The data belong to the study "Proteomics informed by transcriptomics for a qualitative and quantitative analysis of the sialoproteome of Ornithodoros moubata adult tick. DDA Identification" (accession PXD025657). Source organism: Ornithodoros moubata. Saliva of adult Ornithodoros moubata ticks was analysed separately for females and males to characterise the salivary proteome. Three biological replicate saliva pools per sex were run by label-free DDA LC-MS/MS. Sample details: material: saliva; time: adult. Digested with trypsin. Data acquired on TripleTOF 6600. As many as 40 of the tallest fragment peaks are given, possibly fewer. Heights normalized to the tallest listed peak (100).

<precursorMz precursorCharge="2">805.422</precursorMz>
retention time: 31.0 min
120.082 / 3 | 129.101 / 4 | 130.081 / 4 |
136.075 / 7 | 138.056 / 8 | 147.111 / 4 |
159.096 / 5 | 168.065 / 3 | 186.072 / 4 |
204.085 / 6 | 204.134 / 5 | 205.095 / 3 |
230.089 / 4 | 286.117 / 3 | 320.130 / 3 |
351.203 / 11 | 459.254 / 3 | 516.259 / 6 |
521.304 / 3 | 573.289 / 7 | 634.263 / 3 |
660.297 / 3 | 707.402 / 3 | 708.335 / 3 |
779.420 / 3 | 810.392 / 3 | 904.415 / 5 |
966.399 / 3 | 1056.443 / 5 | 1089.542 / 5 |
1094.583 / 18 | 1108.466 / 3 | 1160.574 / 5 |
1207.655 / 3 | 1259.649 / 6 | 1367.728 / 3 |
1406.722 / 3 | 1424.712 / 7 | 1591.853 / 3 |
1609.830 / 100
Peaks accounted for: y1 147.111; y2 204.134; y3 351.203; y5 521.304; y7 707.402; y12 1094.583; y13 1207.655; y15 1424.712; b5 516.259; b6 573.289; b12 1089.542; b13 1160.574; b14 1259.649; b15 1406.722; y1-H2O 129.101; precursor 1609.830; F immonium 120.082
Plausible peptides:
1. GKGC[+57.0215]LGSTAASVAVFGK	99%
Modified residues: carbamidomethylation on C4
Calculated mass: 1608.8294 Da
Cleavages seen: 10 of 16
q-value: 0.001
Species: Ornithodoros moubata
Observed mass: 1608.829 Da